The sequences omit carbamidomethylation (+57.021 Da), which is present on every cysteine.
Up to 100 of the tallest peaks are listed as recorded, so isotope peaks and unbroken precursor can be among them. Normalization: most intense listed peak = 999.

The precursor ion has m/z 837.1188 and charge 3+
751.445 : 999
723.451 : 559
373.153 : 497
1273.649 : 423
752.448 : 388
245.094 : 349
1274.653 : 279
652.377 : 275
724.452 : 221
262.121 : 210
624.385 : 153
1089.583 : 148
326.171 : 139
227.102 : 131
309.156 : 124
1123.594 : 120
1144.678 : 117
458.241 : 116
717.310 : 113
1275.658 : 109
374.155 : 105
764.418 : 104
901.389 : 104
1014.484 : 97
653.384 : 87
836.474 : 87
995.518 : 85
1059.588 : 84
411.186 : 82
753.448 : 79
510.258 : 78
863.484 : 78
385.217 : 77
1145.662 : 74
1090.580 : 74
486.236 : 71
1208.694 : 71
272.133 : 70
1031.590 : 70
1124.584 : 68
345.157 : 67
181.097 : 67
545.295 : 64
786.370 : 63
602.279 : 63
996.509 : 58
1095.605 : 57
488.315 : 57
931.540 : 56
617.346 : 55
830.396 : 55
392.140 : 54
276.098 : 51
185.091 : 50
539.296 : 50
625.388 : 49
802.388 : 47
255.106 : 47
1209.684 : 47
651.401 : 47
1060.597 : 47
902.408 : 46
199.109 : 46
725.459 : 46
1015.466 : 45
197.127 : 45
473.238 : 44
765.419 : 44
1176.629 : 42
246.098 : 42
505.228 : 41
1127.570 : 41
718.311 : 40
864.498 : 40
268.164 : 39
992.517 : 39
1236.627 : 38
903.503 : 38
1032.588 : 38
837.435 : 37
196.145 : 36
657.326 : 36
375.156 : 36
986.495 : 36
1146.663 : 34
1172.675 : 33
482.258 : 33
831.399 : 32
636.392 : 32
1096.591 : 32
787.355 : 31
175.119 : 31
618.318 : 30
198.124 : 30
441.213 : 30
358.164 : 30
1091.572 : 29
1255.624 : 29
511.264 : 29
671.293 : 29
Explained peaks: y(4) = 488.315, y(5) +E = 617.346, y(6) +F = 764.418, y(7) +V = 863.484, y(8) +E = 992.517, y(9) +P = 1089.583, y(9)^2 = 545.295, y(10) +S = 1176.629, y(11) +P = 1273.649, b(2) +DR = 272.133, b(3) +I = 385.217, b(5) +PG = 539.296, b(6) +I = 652.377, b(7) +V = 751.445, b(9) +PM[Oxidation] = 995.518, b(10) +Q = 1123.594, b(2)-17 = 255.106, b(9)-64 = 931.540, b(10)-64 = 1059.588, b(11)-64 = 1172.675, a(6) = 624.385, a(7) = 723.451, internal IPG = 268.164, internal PEV = 326.171, internal EDL = 358.164, internal PM[Oxidation]Q = 373.153, internal PSPE = 411.186, internal PEVF = 473.238, internal PM[Oxidation]QI = 486.236, internal EVFE = 505.228, internal PSPEV = 510.258, internal PEVFE = 602.279, internal PSPEVF = 657.326, internal PEVFED = 717.310, internal PM[Oxidation]Q 13C = 374.155, internal PM[Oxidation]Q 13C2 = 375.156, internal PSPEV 13C = 511.264, a(6) 13C = 625.388, b(6) 13C = 653.384, internal PEVFED 13C = 718.311, a(7) 13C = 724.452, a(7) 13C2 = 725.459, b(7) 13C = 752.448, b(7) 13C2 = 753.448, y(6) 13C = 765.419, b(10)-64 13C = 1060.597, y(9) 13C = 1090.580, y(11) 13C = 1274.653, y(11) 13C2 = 1275.658
Peptide call: DRIPGIVPM[Oxidation]QIPSPEVFEDLIK
Conf.: very strong
Other possibilities: none in contention
Elemental formula: C114H185N27O34S
Intensity explained: 67%
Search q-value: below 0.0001
Protein's organism: Mus musculus
Precursor neutral mass: 2508.335 Da
Order taken from the database: D1-R2, P4-G5, P8-M9, D19-K22

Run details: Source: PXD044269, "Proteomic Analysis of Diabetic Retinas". The sample was obtained from Mus musculus. The study asks how diabetes changes the retinal proteome and O-glycoproteome in mice. Retinas from streptozotocin-induced diabetic and vehicle-treated control mice were taken 12 weeks after injection and analysed by global GeLC-MS/MS proteomics, with a separate O-glycan enriched workflow. Sample details: strain: C57BL/6J; material: retina; extract: global proteome (no glycan enrichment). Digestion enzyme: trypsin. Acquisition: HCD on LTQ Orbitrap Velos.